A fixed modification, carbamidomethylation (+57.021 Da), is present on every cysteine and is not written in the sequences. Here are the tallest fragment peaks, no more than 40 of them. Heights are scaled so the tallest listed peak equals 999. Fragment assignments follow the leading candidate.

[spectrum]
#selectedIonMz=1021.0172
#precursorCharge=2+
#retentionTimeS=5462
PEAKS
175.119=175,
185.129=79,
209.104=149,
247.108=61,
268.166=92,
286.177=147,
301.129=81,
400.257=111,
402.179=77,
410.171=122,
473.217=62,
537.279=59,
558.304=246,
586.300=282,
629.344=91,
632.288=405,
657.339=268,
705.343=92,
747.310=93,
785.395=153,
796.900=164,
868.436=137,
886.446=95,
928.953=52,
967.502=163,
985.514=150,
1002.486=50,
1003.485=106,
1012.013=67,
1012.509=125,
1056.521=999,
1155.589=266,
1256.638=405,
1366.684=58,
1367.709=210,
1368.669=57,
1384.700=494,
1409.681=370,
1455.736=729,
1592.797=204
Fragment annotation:
- y1, 175.119
- y4, 632.288
- y5, 747.310
- y8, 1056.521
- y9, 1155.589
- y10, 1256.638
- y11, 1384.700
- y12, 1455.736
- y13, 1592.797
- y13 2+, 796.900
- y15 2+, 928.953
- b2, 185.129
- b3, 286.177
- b5, 586.300
- b6, 657.339
- b7, 785.395
- b8, 886.446
- b9, 985.514
- b15 2+, 868.436
- y11-H2O, 1366.684
- b3-H2O, 268.166
- b9-H2O, 967.502
- a5, 558.304
- a6, 629.344
- p-H2O 2+, 1012.013
- p-NH3 2+, 1012.509
- internal HA, 209.104
- internal YH, 301.129
- internal TYH, 402.179
- internal ATYH, 473.217
ID: LATYHAQTVPLVDYYMR (prob. 99%)
PTMs: none; Chemical formula: C94H141N23O26S; Calculated mass: 2040.0139 Da; Error: +2.9 ppm; Cleavages seen: 12 of 16; Organism: Bombyx mori; Neutral mass: 2040.020 Da

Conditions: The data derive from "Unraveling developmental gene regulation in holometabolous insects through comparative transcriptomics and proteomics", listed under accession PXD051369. The specimen is from Bombyx mori. Recorded for this sample: material: whole animal; time: pupa, day 3 post-pupation; stage: pupa. Protease for the digest: trypsin. Data were collected with HCD fragmentation on Orbitrap Exploris 480.